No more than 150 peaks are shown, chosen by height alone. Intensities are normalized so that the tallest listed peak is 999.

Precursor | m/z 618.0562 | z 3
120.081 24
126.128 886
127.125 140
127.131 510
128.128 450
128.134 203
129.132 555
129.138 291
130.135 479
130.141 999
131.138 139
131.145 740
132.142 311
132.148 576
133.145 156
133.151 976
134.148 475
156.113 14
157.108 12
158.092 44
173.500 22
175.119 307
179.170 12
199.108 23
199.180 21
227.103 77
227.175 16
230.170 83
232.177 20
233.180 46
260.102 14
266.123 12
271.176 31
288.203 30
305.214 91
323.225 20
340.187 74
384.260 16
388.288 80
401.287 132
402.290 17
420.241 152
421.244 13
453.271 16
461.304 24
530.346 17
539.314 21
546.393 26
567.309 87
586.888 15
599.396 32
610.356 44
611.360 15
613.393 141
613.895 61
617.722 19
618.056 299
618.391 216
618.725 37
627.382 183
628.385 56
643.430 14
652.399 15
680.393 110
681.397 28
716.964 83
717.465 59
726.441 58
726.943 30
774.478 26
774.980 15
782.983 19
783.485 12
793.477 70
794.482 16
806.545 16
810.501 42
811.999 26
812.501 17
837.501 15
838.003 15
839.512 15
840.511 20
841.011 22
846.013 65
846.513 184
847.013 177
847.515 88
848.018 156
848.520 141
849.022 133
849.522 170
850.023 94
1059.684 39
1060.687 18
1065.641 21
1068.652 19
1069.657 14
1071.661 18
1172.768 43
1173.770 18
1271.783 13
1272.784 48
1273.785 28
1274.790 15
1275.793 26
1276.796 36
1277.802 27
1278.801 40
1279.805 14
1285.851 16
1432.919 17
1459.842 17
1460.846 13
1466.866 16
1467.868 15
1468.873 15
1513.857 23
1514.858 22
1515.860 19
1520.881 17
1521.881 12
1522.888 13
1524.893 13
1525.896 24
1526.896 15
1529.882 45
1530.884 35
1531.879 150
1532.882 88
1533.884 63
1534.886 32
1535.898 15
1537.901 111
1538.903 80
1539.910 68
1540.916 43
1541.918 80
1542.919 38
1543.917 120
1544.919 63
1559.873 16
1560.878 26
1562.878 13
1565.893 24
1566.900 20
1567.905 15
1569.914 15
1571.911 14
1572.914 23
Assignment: [+304.2071]-DFLLK[+304.2071]PELLR
Confidence in the match: 99%
Mods: a TMTpro tag on the N-terminus and a TMTpro tag on K5
Elemental formula: C75[13C]14H148N16[15N]4O21
Precursor error: -0.6 ppm
Intensity explained: 75%
Cleavages seen: 8 of 9
Stretches of unproven order: P6-E7
Peak identities: 130.141 = tag reporter, 133.151 = tag reporter, 126.128 = tag reporter, 131.145 = tag reporter, 132.148 = tag reporter, 129.132 = tag reporter, 127.131 = tag reporter, 130.135 = tag reporter, 134.148 = tag reporter, 128.128 = tag reporter, 132.142 = tag reporter, 175.119 = y1, 618.056 = precursor^3, 129.138 = tag reporter, 618.391 = precursor^3 isotope, 128.134 = tag reporter, 627.382 = y5, 133.145 = tag reporter, 420.241 = b1, 613.393 = b5^2, 127.125 = tag reporter, 131.138 = tag reporter, 401.287 = y3, 680.393 = b3, 305.214 = cleaved tag, 567.309 = b2, 716.964 = y9^2, 227.103 = int(PE), 340.187 = int(PEL), 793.477 = b4, 613.895 = b5^2 isotope, 717.465 = y9^2 isotope, 726.441 = b7^2, 628.385 = y5 isotope, 158.092 = y1-NH3, 610.356 = y5-NH3, 1172.768 = y7, 1059.684 = y6, 618.725 = precursor^3 2nd isotope, 271.176 = y2-NH3, 726.943 = b7^2 isotope, 288.203 = y2, 681.397 = b3 isotope, 546.393 = int(LK[+304.2071]), 120.081 = imm. F, 199.108 = int(PE-CO), 539.314 = a2, 199.180 = int(LL-CO), 782.983 = b8^2, 1060.687 = y6 isotope, 1173.770 = y7 isotope, 402.290 = y3 isotope, 530.346 = y6^2, 1432.919 = y9, 794.482 = b4 isotope, 453.271 = int(PELL), 806.545 = int(FLLK[+304.2071]), 1285.851 = y8, 384.260 = y3-NH3, 227.175 = int(LL), 586.888 = y7^2, 611.360 = y5-NH3 isotope, 652.399 = a3, 643.430 = y8^2, 421.244 = b1 isotope, 783.485 = b8^2 isotope, 157.108 = y1-H2O

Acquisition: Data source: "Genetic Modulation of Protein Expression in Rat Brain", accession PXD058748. This one is from Rattus norvegicus. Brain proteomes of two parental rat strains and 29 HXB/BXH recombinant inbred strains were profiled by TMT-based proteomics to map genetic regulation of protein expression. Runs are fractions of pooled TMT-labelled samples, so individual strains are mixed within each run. Experimental condition: material: whole brain. The peptides result from digestion with trypsin. Spectra were recorded on Orbitrap Fusion using HCD fragmentation.